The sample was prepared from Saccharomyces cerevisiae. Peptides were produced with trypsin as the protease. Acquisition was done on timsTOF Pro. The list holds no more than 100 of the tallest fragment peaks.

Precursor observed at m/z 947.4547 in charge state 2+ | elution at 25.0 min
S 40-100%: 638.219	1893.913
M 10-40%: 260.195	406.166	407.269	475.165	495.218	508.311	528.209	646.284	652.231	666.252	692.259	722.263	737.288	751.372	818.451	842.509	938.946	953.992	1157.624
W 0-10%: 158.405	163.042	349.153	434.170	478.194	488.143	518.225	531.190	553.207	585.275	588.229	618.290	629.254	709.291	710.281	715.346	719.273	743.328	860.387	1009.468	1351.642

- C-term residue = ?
  Lysine, symbol K.

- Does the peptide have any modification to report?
  Yes, record carbamidomethylation on C5.

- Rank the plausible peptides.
  ANYEC[Carbamidomethyl]VPELYFTFIK
Conf.: secure

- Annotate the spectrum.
  260.20 -> y2, 349.15 -> b3, 407.27 -> y3, 478.19 -> b4, 508.31 -> y4, 638.22 -> b5, 719.27 -> b6-18, 737.29 -> b6, 818.45 -> y6, 938.95 -> prec-17^2, 1157.62 -> y9, 1893.91 -> prec